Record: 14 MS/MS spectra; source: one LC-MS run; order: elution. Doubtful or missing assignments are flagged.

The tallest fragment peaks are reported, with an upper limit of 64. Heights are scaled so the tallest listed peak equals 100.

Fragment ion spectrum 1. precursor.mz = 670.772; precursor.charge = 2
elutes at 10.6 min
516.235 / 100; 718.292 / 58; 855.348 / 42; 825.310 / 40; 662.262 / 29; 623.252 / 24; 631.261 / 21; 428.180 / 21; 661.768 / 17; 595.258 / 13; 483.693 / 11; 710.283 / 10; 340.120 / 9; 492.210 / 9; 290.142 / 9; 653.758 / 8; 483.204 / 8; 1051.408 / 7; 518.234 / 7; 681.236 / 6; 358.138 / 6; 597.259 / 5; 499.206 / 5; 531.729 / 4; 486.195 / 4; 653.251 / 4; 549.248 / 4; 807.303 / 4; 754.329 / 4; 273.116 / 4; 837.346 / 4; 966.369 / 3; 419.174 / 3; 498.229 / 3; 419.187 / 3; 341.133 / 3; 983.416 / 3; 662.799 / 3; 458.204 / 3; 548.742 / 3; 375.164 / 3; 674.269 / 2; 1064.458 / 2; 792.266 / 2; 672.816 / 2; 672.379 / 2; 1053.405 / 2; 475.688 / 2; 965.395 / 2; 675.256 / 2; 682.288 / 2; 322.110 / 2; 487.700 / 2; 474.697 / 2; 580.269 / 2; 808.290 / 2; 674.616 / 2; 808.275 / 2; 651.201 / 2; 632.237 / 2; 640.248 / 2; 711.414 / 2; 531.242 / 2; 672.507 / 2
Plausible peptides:
#1 C[Pyro-carbamidomethyl]TLQHSDPEDR, probability 0.75
Peak annotations:
y2: 290.142
y3: 419.187
y4: 516.235
y5: 631.261
y6: 718.292
y7: 855.348
y7²⁺: 428.180
y8²⁺: 492.210
y9²⁺: 548.742
b3: 358.138
b4: 486.195
b5: 623.252
b6: 710.283
b7: 825.310
b9: 1051.408
y2-NH3: 273.116
y4-H2O: 498.229
y4-NH3: 499.206
y7-H2O: 837.346
y7-H2O²⁺: 419.174
y8-H2O: 965.395
y8-H2O²⁺: 483.204
y8-NH3²⁺: 483.693
b7-H2O: 807.303
b7-NH3: 808.290
a4: 458.204
a5: 595.258
a6: 682.288
precursor-H2O²⁺: 661.768
precursor-NH3²⁺: 662.262
int. HSD-H2O: 322.110
int. HSD: 340.120

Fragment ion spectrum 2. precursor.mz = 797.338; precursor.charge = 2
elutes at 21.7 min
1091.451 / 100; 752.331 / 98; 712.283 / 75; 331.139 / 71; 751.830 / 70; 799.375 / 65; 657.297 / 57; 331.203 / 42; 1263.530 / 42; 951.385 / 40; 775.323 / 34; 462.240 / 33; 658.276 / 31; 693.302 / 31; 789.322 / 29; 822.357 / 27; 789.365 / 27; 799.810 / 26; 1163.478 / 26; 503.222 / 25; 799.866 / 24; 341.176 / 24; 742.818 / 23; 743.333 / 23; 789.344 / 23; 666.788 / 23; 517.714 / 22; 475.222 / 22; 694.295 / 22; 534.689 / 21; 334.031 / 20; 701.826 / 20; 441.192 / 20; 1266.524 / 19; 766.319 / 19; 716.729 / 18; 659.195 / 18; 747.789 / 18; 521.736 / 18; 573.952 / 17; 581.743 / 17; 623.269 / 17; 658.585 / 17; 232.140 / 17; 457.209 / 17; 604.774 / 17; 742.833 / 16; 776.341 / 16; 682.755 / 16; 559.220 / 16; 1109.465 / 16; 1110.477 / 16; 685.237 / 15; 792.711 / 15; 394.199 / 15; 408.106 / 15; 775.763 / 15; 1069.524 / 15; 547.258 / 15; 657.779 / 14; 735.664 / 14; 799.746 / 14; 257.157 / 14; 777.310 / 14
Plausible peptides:
#1 GIC[Carbamidomethyl]TAGT[Dehydrated]EEAC[Carbamidomethyl]MVGR, probability 0.85
Formula: C62H104N20O23S3
Calculated mass: 1592.6745 Da
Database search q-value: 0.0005
Residues whose order the peaks leave open: G1-I2, A10-C11, G14-R15
Peak annotations:
y2: 232.140
y3: 331.203
y4: 462.240
y6: 693.302
y7: 822.357
y8: 951.385
y9²⁺: 517.714
y10: 1091.451
y11²⁺: 581.743
y12: 1263.530
y13²⁺: 712.283
b3: 331.139
b5: 503.222
y12-H2O²⁺: 623.269

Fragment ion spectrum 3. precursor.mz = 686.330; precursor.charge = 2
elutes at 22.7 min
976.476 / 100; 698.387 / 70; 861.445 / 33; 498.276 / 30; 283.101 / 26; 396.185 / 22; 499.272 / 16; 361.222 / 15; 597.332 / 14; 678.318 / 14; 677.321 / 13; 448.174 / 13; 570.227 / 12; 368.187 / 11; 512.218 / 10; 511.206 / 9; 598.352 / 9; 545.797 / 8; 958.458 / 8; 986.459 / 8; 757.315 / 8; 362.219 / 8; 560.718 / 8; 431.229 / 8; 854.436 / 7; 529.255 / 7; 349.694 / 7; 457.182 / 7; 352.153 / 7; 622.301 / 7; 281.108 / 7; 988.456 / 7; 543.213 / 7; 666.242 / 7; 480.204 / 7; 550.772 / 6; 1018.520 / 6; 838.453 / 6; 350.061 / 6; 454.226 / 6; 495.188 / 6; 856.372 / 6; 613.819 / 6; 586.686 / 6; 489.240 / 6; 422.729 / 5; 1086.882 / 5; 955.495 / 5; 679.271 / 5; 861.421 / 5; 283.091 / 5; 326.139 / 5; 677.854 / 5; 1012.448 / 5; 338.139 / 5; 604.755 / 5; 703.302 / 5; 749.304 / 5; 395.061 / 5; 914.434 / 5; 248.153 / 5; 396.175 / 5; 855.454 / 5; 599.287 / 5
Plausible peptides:
#1 AN[Ammonia-loss]NIDYTVHSVR, probability 0.35
#2 ANN[Ammonia-loss]IDYTVHSVR, probability 0.35
Localization is not certain.
Peak annotations for the leading candidate:
y3: 361.222
y4: 498.276
y5: 597.332
y6: 698.387
y6²⁺: 349.694
y7: 861.445
y7²⁺: 431.229
y8: 976.476
b3: 283.101
b4: 396.185
b5: 511.206
b11²⁺: 599.287
y8-H2O: 958.458
b7-H2O: 757.315
b8-H2O: 856.372
a4: 368.187
precursor-H2O²⁺: 677.321

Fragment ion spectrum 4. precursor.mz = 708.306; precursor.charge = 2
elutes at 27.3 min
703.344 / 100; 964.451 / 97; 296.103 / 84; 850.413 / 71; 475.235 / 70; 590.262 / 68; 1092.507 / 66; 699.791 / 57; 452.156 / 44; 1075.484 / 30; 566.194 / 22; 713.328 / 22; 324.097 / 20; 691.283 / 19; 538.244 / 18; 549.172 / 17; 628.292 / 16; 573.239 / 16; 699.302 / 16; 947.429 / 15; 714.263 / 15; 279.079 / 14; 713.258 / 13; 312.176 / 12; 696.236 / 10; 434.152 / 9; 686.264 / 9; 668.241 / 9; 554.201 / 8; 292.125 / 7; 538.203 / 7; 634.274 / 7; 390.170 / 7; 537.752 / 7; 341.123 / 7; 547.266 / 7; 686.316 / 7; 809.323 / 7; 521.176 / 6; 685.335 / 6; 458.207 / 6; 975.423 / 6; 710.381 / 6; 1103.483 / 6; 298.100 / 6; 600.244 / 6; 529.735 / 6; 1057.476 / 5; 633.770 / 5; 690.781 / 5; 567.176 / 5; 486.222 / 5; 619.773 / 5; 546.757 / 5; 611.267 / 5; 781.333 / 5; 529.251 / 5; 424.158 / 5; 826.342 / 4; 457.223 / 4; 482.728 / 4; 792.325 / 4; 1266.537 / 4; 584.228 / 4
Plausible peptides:
#1 C[Carbamidomethyl]YQNFLDYHR, probability 0.99
Formula: C63H86N18O18S
Calculated mass: 1414.6088 Da
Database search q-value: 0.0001
Peptide ends: one end was not made by the enzyme
Residues whose order the peaks leave open: H9-R10
Peak annotations:
y2: 312.176
y3: 475.235
y4: 590.262
y5: 703.344
y6: 850.413
y7: 964.451
y7²⁺: 482.728
y8: 1092.507
y8²⁺: 546.757
y9²⁺: 628.292
b2: 324.097
b3: 452.156
b4: 566.194
b5: 713.258
b6: 826.342
y3-H2O: 457.223
y3-NH3: 458.207
y4-NH3: 573.239
y5-H2O: 685.335
y5-NH3: 686.316
y7-NH3: 947.429
y8-NH3: 1075.484
y8-H2O²⁺: 537.752
y8-NH3²⁺: 538.244
y9-NH3²⁺: 619.773
b4-NH3: 549.172
b5-NH3: 696.236
b6-NH3: 809.323
a2: 296.103
a3: 424.158
a4: 538.203
precursor-H2O²⁺: 699.302
precursor-NH3²⁺: 699.791
int. YQ: 292.125
int. QNF: 390.170

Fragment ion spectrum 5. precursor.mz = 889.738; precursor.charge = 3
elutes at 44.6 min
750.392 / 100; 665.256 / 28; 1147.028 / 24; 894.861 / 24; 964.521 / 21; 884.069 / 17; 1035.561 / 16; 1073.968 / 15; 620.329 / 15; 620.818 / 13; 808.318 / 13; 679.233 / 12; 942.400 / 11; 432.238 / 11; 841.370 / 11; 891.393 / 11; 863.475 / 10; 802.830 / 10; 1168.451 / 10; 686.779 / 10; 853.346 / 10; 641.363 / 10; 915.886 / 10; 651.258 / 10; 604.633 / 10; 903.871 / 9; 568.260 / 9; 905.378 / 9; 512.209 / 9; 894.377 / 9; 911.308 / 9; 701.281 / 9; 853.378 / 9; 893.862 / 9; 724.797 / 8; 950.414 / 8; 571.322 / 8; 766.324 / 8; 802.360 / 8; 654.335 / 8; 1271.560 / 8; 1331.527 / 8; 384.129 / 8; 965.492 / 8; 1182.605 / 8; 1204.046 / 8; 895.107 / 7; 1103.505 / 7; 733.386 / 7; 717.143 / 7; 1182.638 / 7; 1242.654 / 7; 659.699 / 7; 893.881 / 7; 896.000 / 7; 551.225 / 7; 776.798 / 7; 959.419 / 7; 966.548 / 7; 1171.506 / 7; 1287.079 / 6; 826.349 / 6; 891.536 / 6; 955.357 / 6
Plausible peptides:
#1 PYDSSEDDKEYVGFATLPNQVHR, probability 0.90
Formula: C117H171N31O41
Calculated mass: 2666.2249 Da
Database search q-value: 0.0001
Peptide ends: one end was not made by the enzyme
Residues whose order the peaks leave open: P1-Y2, D3-Y11, P18-R23
Peak annotations:
y6: 750.392
y7: 863.475
y7²⁺: 432.238
y8: 964.521
y9: 1035.561
y10: 1182.638
y11²⁺: 620.329
y21²⁺: 1204.046
b11²⁺: 665.256
b17²⁺: 959.419
b14-NH3²⁺: 808.318
b16-H2O²⁺: 893.881
b16-NH3²⁺: 894.377
b17-H2O²⁺: 950.414
precursor-NH3³⁺: 884.069

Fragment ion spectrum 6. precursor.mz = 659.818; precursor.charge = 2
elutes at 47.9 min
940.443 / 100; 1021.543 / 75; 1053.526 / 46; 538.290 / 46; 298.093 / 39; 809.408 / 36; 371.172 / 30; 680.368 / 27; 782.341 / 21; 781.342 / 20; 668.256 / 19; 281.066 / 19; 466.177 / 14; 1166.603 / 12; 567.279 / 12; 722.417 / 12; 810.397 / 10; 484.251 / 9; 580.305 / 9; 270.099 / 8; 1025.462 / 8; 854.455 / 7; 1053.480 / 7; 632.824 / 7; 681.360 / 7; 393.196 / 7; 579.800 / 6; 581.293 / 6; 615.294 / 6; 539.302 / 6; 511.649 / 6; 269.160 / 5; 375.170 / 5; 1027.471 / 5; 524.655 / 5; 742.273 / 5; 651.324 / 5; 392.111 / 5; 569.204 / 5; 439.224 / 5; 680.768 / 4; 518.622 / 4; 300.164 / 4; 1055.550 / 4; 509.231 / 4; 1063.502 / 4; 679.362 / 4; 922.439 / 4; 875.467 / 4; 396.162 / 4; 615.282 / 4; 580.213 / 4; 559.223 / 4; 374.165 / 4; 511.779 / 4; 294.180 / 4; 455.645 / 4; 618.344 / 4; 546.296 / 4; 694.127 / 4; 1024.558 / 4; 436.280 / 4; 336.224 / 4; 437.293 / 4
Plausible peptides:
#1 C[Carbamidomethyl]HPAMALPFFK, probability 0.99
Formula: C62H91N15O13S2
Calculated mass: 1317.6362 Da
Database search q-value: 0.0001
Peptide ends: one end was not made by the enzyme
Residues whose order the peaks leave open: P3-A4, P8-F9, F10-K11
Peak annotations:
y2: 294.180
y4: 538.290
y6: 722.417
y9: 1021.543
y10²⁺: 579.800
b2: 298.093
b4: 466.177
b6: 668.256
b7: 781.342
b9: 1025.462
a2: 270.099
int. PAMA: 371.172
int. PAMAL: 484.251
y10²⁺ iso1: 580.305

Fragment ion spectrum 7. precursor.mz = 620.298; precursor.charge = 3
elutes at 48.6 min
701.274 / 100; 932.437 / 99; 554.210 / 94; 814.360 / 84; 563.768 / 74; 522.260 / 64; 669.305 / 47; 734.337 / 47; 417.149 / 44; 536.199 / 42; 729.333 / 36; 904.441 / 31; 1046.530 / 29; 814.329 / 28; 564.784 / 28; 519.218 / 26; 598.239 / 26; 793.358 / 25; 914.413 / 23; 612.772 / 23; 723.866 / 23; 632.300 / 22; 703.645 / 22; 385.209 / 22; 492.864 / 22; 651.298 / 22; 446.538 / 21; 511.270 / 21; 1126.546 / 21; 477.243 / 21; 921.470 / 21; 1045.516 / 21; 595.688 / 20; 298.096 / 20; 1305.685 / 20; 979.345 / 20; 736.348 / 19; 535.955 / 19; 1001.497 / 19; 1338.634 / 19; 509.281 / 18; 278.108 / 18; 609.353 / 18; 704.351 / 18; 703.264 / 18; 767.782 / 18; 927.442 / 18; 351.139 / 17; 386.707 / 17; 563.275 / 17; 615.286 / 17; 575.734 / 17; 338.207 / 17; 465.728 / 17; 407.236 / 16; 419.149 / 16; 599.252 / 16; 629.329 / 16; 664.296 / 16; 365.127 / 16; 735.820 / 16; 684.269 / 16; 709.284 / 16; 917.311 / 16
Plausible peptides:
#1 DGLVHPDPTILFHTC[Carbamidomethyl]H, probability 0.99
Formula: C83H123N23O24S
Calculated mass: 1857.8832 Da
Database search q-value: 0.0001
Peptide ends: one end was not made by the enzyme
Residues whose order the peaks leave open: D1-V4, P6-D7, P8-T9, T14-H16
Peak annotations:
y3: 417.149
y4: 554.210
y5: 701.274
y5²⁺: 351.139
y6: 814.360
y7: 927.442
y9²⁺: 563.275
y11²⁺: 669.305
b4: 385.209
b5: 522.260
b7: 734.337
b9: 932.437
b10: 1045.516
b12: 1305.685
y2-H2O: 298.096
y4-H2O: 536.199
b9-H2O: 914.413
a9: 904.441
int. GLVH: 407.236

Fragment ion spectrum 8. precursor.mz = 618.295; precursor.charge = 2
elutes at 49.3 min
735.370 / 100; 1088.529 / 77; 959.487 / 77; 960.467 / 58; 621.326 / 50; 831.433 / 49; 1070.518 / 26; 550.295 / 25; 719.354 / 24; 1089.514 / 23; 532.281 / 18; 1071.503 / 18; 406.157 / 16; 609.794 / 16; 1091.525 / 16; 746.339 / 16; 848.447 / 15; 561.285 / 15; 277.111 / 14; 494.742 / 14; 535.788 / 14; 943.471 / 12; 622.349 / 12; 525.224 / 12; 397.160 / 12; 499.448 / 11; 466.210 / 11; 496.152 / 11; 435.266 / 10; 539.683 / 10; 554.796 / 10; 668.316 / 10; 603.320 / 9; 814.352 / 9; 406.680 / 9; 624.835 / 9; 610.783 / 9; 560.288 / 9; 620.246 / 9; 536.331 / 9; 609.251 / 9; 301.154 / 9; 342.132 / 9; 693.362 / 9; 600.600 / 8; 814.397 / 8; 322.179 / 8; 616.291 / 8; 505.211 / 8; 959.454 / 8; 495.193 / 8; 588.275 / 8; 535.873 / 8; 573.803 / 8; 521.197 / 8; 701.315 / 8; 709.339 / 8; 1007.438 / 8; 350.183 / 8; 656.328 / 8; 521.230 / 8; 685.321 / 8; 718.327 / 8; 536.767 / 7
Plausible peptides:
#1 FEE[Dehydrated]LNADLFR, probability 0.85
Formula: C57H82N14O17
Calculated mass: 1234.5982 Da
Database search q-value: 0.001
Residues whose order the peaks leave open: F9-R10
Peak annotations:
y2: 322.179
y3: 435.266
y4: 550.295
y5: 621.326
y6: 735.370
y7: 848.447
y8: 959.487
y9: 1088.529
b2: 277.111
y4-H2O: 532.281
y5-H2O: 603.320
y7-NH3: 831.433
y9-H2O: 1070.518
y9-NH3: 1071.503
precursor-NH3²⁺: 609.794

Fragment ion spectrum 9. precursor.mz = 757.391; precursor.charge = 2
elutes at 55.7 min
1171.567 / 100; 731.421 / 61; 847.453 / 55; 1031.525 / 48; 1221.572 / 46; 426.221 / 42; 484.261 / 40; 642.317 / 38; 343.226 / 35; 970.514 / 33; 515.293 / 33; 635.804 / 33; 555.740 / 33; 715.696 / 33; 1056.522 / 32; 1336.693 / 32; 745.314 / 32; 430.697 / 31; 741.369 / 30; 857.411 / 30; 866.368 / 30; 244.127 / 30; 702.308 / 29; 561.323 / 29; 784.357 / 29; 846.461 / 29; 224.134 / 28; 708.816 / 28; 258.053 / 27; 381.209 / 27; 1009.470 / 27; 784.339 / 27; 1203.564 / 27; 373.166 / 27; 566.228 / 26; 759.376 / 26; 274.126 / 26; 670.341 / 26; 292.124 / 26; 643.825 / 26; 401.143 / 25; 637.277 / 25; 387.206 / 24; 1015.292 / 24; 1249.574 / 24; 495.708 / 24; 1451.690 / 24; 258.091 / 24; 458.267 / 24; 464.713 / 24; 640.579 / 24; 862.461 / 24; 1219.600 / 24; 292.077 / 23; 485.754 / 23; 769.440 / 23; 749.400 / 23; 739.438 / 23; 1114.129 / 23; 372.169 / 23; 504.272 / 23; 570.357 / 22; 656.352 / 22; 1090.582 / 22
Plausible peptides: not identified

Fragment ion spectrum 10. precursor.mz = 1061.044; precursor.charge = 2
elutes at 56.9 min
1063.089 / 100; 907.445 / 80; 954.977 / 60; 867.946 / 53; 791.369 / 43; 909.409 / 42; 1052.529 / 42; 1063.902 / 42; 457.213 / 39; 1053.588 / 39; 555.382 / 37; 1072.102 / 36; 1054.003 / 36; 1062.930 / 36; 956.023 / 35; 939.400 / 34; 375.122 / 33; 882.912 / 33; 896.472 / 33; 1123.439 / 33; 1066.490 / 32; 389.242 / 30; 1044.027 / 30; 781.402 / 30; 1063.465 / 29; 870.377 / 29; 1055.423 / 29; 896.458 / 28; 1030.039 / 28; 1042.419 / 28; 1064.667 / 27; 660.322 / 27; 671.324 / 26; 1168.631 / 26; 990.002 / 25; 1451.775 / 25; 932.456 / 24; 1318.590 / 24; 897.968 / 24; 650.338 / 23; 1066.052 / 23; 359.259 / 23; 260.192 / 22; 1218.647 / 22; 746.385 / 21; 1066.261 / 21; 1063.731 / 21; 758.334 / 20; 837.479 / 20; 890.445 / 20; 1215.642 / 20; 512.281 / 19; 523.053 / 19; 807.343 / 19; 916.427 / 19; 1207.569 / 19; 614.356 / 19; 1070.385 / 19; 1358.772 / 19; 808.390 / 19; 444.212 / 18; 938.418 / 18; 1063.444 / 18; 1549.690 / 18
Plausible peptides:
#1 ITDGGLNHVWDQETPVVLK, probability 0.60
Peak annotations:
y2: 260.192
y3: 359.259
y5: 555.382
y15²⁺: 867.946
y16²⁺: 896.472
b5: 444.212
b7: 671.324
b8: 808.390
b9: 907.445
b8-NH3: 791.369
b9-NH3: 890.445
b12-H2O: 1318.590
b14-NH3: 1549.690
precursor-NH3²⁺: 1052.529

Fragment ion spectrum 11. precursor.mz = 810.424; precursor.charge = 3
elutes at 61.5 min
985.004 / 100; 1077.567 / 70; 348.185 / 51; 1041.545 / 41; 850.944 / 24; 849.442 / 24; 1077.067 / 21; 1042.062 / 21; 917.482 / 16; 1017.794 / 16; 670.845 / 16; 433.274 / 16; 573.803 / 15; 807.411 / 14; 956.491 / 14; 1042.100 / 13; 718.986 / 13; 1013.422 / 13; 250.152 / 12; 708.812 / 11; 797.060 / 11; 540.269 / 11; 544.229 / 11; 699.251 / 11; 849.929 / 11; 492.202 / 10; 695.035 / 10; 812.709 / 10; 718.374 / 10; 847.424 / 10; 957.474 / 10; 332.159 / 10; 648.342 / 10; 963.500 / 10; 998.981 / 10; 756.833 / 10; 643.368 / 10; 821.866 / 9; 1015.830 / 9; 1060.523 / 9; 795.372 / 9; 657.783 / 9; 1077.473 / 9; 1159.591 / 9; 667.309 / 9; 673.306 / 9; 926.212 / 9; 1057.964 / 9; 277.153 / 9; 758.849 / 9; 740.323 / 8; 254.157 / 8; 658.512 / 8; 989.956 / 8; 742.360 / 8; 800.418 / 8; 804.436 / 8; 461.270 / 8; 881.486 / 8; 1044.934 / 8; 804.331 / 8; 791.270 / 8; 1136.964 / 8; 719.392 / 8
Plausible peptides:
#1 IYAIGDVVEGRPELTPTAIMAGR, probability 0.90
Formula: C107H177N29O33S
Calculated mass: 2428.2784 Da
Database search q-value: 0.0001
Peptide ends: one end was not made by the enzyme
Residues whose order the peaks leave open: I1-Y2, D6-V7, V8-P12, E13-L14, T17-R23
Peak annotations:
y7: 719.392
y9: 917.482
y11: 1159.591
y16²⁺: 849.442
y18²⁺: 956.491
y19²⁺: 985.004
y20²⁺: 1041.545
y21²⁺: 1077.067
y21³⁺: 718.374
b2: 277.153
b3: 348.185
b4: 461.270
b15²⁺: 807.411
b16-NH3²⁺: 847.424
a4: 433.274
precursor-H2O³⁺: 804.436

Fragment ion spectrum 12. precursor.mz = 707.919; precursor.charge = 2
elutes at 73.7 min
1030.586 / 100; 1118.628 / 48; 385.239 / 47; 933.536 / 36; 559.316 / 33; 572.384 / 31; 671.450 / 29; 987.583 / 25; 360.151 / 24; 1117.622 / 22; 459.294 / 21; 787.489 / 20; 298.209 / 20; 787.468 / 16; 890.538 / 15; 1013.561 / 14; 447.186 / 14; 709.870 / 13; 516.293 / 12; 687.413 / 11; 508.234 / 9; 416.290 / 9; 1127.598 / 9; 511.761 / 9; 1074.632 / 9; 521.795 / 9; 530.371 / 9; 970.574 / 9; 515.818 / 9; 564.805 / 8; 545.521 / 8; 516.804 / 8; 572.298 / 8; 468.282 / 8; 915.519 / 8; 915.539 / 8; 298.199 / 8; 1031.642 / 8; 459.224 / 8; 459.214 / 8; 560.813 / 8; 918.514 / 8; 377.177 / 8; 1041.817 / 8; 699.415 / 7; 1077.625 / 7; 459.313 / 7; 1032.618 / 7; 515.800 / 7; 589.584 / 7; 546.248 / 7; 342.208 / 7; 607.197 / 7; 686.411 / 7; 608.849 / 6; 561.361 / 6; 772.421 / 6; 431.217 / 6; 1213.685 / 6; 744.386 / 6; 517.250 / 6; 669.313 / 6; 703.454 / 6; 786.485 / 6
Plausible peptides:
#1 ALISPFDVIK[Carbamyl]IR, probability 0.90
Formula: C66H111N17O17
Calculated mass: 1413.8344 Da
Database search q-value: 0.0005
Residues whose order the peaks leave open: A1-I3, K10-R12
Peak annotations:
y3: 459.294
y4: 572.384
y5: 671.450
y6: 786.485
y7: 933.536
y8: 1030.586
y8²⁺: 515.800
y9: 1117.622
y9²⁺: 559.316
b3: 298.209
b4: 385.239
b7: 744.386
y7-H2O: 915.539
y8-NH3: 1013.561
y10-NH3: 1213.685
precursor-NH3²⁺: 699.415
int. PFD: 360.151
int. SPFD: 447.186
int. PFDVI: 572.298

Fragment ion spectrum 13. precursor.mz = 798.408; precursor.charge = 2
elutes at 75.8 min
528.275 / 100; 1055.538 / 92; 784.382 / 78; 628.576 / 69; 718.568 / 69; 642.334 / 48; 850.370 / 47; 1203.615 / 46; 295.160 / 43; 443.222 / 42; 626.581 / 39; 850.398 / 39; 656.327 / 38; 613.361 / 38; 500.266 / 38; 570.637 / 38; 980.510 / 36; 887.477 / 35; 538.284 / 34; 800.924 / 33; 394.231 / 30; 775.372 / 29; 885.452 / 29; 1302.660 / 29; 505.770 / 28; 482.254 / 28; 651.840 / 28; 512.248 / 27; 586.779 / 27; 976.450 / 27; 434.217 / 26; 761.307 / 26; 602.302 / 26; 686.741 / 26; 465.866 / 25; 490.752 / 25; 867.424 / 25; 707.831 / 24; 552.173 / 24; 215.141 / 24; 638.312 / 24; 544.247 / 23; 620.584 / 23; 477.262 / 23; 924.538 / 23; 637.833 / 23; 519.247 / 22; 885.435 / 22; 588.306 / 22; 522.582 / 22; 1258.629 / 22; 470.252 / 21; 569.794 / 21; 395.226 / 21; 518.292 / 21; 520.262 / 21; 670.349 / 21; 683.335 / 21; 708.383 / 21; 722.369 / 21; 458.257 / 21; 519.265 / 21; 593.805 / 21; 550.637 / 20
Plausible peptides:
#1 QQGTQLQTIGFVLY, probability 0.75
Peak annotations:
y2: 295.160
y3: 394.231
b6: 656.327
b7: 784.382
b8: 885.435
b10: 1055.538
b6-H2O: 638.312
b8-H2O: 867.424
b9-H2O: 980.510

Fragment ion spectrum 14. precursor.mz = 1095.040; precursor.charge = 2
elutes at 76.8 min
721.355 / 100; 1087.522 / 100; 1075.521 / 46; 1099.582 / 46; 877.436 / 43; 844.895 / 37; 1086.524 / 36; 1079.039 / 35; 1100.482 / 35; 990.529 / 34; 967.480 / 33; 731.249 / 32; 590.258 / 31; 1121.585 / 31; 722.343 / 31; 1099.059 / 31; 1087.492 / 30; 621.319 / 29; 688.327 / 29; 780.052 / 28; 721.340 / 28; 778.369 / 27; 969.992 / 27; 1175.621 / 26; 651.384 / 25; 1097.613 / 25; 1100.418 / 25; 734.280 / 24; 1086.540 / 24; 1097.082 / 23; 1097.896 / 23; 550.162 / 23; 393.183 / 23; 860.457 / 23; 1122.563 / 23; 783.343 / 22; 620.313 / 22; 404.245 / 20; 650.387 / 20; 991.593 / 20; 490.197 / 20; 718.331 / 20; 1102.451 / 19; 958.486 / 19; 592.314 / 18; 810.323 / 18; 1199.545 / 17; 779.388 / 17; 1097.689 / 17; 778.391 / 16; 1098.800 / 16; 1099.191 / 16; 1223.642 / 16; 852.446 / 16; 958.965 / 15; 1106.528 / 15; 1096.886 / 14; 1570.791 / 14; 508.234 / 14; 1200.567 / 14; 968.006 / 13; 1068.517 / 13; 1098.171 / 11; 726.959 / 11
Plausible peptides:
#1 [Formyl]-NLHNITGVLMTDSDFVSAVK, probability 0.75
Peak annotations:
y4: 404.245
y6: 650.387
y8: 852.446
y9: 967.480
y10: 1068.517
y11: 1199.545
b3: 393.183
b5: 620.313
b6: 721.355
b7: 778.391
b8: 877.436
b9: 990.529
b10: 1121.585
y18-H2O²⁺: 958.486
y18-NH3²⁺: 958.965
b4-NH3: 490.197
a5: 592.314
precursor-NH3²⁺: 1086.540

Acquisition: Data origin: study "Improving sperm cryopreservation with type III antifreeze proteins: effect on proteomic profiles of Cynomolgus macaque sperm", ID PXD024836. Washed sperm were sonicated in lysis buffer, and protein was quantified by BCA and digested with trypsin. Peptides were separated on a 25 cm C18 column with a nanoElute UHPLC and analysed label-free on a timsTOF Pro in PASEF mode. Proteins were cut into peptides with trypsin. Which instrument? timsTOF Pro.